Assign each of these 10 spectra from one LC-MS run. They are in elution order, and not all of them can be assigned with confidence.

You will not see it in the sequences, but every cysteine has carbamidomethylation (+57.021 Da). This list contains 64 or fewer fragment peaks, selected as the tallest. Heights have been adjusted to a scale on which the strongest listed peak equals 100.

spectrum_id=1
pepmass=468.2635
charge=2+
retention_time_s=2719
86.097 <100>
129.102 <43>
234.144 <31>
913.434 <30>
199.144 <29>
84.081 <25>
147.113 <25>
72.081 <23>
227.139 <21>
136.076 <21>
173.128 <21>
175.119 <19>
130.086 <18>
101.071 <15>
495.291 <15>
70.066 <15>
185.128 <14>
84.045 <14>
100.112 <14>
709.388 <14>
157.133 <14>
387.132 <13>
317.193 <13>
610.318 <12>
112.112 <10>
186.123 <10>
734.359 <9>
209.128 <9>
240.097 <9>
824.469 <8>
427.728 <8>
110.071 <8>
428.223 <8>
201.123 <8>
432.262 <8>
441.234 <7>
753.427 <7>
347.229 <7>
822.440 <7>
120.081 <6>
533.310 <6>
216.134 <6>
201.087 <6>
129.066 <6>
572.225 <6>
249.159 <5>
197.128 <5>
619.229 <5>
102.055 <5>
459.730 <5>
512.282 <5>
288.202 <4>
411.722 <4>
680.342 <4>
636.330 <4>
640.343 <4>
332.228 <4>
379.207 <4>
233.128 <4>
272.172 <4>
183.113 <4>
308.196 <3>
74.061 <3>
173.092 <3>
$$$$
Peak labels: none
Rank 1: no confident match

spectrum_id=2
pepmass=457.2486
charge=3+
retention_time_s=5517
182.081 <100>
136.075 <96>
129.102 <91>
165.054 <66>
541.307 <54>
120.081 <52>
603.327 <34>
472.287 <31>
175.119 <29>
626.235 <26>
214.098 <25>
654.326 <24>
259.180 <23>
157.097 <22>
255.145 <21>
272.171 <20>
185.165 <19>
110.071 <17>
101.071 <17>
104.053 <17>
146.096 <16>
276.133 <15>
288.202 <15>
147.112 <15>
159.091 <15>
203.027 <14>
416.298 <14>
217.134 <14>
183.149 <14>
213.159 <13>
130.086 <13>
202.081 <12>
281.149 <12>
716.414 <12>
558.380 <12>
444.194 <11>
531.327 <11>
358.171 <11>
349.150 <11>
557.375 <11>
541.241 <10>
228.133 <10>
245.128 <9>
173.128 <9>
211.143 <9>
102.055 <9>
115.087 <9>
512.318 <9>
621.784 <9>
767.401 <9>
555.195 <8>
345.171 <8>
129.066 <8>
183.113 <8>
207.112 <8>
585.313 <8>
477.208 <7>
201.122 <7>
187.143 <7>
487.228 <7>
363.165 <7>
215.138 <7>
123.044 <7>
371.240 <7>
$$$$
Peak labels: none
Rank 1: no reliable match

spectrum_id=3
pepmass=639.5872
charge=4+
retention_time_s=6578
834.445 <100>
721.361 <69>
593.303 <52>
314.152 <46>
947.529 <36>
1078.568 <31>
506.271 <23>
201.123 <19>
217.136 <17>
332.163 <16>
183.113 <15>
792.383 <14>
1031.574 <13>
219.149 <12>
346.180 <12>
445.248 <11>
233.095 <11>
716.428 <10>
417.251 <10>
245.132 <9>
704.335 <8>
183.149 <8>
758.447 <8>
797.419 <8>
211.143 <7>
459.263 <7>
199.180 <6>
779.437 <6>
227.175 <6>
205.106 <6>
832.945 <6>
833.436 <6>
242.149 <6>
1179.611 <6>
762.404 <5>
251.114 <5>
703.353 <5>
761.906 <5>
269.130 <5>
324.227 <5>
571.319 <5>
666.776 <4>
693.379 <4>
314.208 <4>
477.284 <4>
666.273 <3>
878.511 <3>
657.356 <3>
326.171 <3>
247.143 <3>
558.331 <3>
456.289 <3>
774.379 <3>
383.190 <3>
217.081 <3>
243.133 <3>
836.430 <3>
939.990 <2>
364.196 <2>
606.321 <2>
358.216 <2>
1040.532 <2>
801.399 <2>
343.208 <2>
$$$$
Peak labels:
758.447: y7
693.379: y12^2+
761.906: y13^2+ +H
797.419: y14^2+ +A
832.945: y15^2+ +A
939.990: y17^2+ +DV
251.114: b2 +(+42.01)-HA
364.196: b3 +L
477.284: b4 +L
606.321: b5 +E
792.383: b7 +AD
571.319: y5-NH3
1179.611: y22-H2O^2+
459.263: b4-H2O
774.379: b7-H2O
762.404: y13^2+ 13C
Rank 1: (+42.01)-HALLEADVAAHQDRIDGITIQAR, speculative

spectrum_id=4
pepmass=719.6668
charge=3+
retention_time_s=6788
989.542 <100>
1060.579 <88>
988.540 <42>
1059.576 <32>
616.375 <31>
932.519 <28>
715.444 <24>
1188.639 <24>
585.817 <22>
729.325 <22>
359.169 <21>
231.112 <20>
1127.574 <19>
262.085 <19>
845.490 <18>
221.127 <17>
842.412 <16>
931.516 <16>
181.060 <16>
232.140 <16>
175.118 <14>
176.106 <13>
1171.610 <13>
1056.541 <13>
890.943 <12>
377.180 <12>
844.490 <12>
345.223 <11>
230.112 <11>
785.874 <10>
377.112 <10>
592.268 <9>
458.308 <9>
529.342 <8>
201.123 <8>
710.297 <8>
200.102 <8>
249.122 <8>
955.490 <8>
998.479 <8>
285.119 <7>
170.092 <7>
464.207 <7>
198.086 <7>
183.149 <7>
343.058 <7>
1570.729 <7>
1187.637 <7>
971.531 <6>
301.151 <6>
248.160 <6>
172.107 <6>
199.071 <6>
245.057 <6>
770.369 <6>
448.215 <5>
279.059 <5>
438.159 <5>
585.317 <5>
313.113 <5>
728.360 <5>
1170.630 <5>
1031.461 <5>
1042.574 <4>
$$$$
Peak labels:
175.118: y1 +R
377.180: y3 +SD
464.207: y4 +S
592.268: y5 +Q
729.325: y6 +H
842.412: y7 +L
955.490: y8 +L
1056.541: y9 +T
1127.574: y10 +A
728.360: y13^2+ +DNV
1570.729: y14 +N(+0.98)
785.874: y14^2+
890.943: y16^2+ +PL
262.085: b2 +NM(+15.99)
377.112: b3 +D
359.169: y3-H2O
198.086: b2-CH4SO
245.057: b2-NH3
313.113: b3-CH4SO
Rank 1: NM(+15.99)DPLN(+0.98)DNVATLLHQSSDR, good; NM(+15.99)DPLNDN(+0.98)VATLLHQSSDR, speculative
Theoretical neutral mass: 2155.9804 Da
Cleavages seen: 13 of 18

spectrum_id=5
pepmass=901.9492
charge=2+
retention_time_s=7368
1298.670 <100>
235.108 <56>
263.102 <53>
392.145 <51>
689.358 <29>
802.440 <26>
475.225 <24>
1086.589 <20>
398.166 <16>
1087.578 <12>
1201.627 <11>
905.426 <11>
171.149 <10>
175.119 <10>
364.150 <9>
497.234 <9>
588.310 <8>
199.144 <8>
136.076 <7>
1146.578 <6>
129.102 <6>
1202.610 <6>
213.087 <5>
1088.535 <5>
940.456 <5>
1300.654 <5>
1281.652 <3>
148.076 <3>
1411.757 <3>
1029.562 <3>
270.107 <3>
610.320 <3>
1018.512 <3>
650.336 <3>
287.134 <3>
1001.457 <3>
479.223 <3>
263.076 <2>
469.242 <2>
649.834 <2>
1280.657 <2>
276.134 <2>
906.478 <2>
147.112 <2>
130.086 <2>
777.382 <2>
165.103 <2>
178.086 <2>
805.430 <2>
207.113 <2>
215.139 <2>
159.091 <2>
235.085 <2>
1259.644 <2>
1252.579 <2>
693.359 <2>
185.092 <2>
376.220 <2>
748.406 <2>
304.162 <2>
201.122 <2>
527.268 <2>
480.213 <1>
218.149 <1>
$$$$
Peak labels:
175.119: y1 +R
304.162: y2 +E
475.225: y4 +GN
588.310: y5 +I
689.358: y6 +T
802.440: y7 +I
1029.562: y9 +QV
1086.589: y10 +G
1201.627: y11 +D
1298.670: y12 +P
649.834: y12^2+
1411.757: y13 +L
263.102: b2 +(+42.01)-GY
392.145: b3 +E
1001.457: b9
287.134: y2-NH3
1280.657: y12-H2O
1281.652: y12-NH3
235.108: a2
364.150: a3
185.092: internal PD-CO
213.087: internal PD
215.139: internal IT
270.107: internal PDG
398.166: internal PDGQ
497.234: internal PDGQV
610.320: internal PDGQVI
136.076: Imm-Y
650.336: y12^2+ 13C
Rank 1: (+42.01)-GYELPDGQVITIGNER, good
Theoretical neutral mass: 1801.8846 Da
Cleavages seen: 12 of 15

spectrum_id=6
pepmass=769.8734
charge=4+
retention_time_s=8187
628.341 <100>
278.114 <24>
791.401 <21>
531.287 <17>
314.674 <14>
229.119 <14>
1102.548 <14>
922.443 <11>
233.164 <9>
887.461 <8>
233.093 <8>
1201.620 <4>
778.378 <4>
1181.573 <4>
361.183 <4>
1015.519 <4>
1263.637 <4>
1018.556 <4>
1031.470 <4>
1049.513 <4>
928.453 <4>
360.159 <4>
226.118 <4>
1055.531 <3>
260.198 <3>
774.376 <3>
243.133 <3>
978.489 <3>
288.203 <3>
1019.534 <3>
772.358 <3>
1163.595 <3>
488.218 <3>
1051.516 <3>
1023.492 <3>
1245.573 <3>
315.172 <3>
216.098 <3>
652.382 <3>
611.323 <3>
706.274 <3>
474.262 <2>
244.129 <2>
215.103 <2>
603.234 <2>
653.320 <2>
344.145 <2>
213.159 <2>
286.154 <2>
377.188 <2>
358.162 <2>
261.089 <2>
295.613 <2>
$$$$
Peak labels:
361.183: y3 +ADR
474.262: y4 +I
531.287: y5 +G
628.341: y6 +P
314.674: y6^2+
791.401: y7 +Y
922.443: y8 +M
1023.492: y9 +T
1181.573: y11 +GT
603.234: b5
611.323: y6-NH3
774.376: y7-NH3
215.103: internal DV
216.098: internal NT
229.119: internal DI
244.129: internal KD
Rank 1: CDVDIRKDLYANTALSGGTTMYPGIADR picked at isotope +3, tentative; CDVDIRKDLYAN(+0.98)TALSGGTTMYPGIADR picked at isotope +2, speculative

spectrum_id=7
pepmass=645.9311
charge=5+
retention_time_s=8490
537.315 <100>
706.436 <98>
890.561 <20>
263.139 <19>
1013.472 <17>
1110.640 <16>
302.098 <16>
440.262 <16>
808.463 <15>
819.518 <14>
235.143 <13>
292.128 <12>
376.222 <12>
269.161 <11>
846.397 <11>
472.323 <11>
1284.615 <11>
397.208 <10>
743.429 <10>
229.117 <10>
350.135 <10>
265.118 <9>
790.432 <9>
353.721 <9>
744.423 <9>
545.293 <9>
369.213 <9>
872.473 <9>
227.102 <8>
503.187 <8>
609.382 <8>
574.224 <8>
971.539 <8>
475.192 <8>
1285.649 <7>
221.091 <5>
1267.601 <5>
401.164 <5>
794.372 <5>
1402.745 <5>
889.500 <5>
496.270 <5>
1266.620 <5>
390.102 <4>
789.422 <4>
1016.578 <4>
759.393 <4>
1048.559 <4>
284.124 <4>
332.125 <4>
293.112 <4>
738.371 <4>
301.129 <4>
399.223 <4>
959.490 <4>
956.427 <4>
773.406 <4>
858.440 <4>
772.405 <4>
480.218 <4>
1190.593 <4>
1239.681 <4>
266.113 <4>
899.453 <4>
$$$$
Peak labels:
472.323: y4
609.382: y5 +H
706.436: y6 +P
353.721: y6^2+
819.518: y7 +L
890.561: y8 +A
1110.640: y10 +GY
1239.681: y11 +E
1402.745: y12 +Y
229.117: b2 +(+26.02)-TT
399.223: b4 +GI
292.128: internal GYA
332.125: internal YEG-H2O
350.135: internal YEG
Rank 1: (+26.02)-TTGIVM(+15.99)DSGDGVTHTVPIYEGYALPHAILR, speculative

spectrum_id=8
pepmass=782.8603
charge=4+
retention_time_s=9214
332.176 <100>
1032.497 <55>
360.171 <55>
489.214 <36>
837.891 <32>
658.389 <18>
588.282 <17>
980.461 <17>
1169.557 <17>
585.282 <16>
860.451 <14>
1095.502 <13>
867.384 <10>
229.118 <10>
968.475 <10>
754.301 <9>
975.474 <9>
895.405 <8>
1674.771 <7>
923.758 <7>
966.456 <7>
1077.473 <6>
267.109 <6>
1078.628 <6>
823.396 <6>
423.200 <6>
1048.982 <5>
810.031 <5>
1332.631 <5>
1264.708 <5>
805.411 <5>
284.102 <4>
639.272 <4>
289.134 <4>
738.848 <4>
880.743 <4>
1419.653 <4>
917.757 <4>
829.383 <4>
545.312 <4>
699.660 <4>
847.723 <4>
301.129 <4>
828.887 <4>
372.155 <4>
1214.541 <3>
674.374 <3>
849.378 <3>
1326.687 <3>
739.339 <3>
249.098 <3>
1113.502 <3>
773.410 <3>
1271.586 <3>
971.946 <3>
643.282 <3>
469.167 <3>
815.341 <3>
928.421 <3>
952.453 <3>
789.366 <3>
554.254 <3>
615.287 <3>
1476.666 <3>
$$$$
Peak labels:
545.312: y4
658.389: y5 +L
773.410: y6 +D
860.451: y7 +S
975.474: y8 +D
1032.497: y9 +G
1169.557: y10 +H
585.282: y10^2+
1332.631: y11 +Y
1419.653: y12 +S
1476.666: y13 +G
738.848: y13^2+
789.366: y14^2+ +T
1674.771: y15 +P
837.891: y15^2+
895.405: y16^2+ +D
1113.502: y20^2+
1214.541: y22^2+ +SD
810.031: y22^3+
847.723: y23^3+ +I
880.743: y24^3+ +V
923.758: y25^3+ +E
360.171: b2 +(+26.02)-FW
489.214: b3 +E
588.282: b4 +V
1048.982: b18^2+
699.660: b18^3+
1077.473: b19^2+ +G
828.887: y15-H2O^2+
829.383: y15-NH3^2+
971.946: y18-NH3^2+
332.176: a2
229.118: internal EV
249.098: internal EH-H2O
267.109: internal EH
301.129: internal YH
423.200: internal HGID
469.167: internal SDEH
643.282: internal PTGSYH
Rank 1: (+26.02)-FWEVISDEHGIDPTGSYHGDSDLQLER, good
Theoretical neutral mass: 3127.4159 Da
Cleavages seen: 18 of 26

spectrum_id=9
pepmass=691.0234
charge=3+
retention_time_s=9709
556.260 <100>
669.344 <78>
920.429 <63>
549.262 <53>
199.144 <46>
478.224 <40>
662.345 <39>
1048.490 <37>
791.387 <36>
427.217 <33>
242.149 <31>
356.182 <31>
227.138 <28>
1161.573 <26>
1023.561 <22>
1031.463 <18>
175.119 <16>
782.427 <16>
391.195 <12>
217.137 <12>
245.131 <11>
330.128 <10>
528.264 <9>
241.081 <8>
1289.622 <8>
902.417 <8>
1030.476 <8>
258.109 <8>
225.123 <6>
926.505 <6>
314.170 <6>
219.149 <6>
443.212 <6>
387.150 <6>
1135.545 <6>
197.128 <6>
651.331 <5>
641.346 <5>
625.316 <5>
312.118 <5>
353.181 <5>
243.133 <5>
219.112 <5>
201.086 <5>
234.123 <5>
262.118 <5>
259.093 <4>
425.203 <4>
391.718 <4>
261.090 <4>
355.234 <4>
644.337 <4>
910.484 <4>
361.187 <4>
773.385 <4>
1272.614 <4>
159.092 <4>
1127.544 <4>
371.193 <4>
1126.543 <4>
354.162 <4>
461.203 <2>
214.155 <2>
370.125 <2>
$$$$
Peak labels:
175.119: y1 +R
391.195: y3 +SE
478.224: y4 +S
549.262: y5 +A
662.345: y6 +L
791.387: y7 +E
920.429: y8 +E
1048.490: y9 +Q
1161.573: y10 +L
1289.622: y11 +Q
227.138: b2 +(+26.02)-SL
356.182: b3 +E
427.217: b4 +A
556.260: b5 +E
669.344: b6 +I
782.427: b7 +L
910.484: b8 +Q
1023.561: b9 +L
461.203: y4-NH3
644.337: y6-H2O
902.417: y8-H2O
1030.476: y9-H2O
1031.463: y9-NH3
1272.614: y11-NH3
651.331: b6-H2O
199.144: a2
528.264: a5
641.346: a6
201.086: internal EA
214.155: internal LQ-CO
225.123: internal LE-H2O
241.081: internal EE-H2O
242.149: internal LQ
243.133: internal LE
258.109: internal QE
259.093: internal EE
312.118: internal EAE-H2O
314.170: internal LEA
330.128: internal EAE
353.181: internal LQE-H2O
355.234: internal ILQ
371.193: internal LQE
387.150: internal QEE
443.212: internal LEAE
Rank 1: (+26.02)-SLEAEILQLQEELASSER, good
Theoretical neutral mass: 2070.0481 Da
Cleavages seen: 15 of 17

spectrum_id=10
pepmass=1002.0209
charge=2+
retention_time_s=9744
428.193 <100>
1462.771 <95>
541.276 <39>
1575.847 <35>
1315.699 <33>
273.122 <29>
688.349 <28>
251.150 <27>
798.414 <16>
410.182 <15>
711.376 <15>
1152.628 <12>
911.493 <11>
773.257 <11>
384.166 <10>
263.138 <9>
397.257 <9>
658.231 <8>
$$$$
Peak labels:
397.257: y3 +HLK
711.376: y7
798.414: y8 +S
911.493: y9 +L
1152.628: y11 +QL
1315.699: y12 +Y
1462.771: y13 +F
1575.847: y14 +I
428.193: b3 +(+42.01)-TFH
541.276: b4 +I
688.349: b5 +F
273.122: b2-H2O
410.182: b3-H2O
263.138: a2
251.150: internal HI
Rank 1: (+42.01)-TFHIFYQLLSGAGEHLK, good
Theoretical neutral mass: 2002.0312 Da
Cleavages seen: 8 of 16

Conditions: Source species: Mus musculus. The sample: material: whole brain lysate immunoprecipitate; treatment: control IgG IP; extract: gel plug in-gel tryptic digest. The peptides result from digestion with trypsin. Measurements were performed with Q Exactive Plus as the instrument.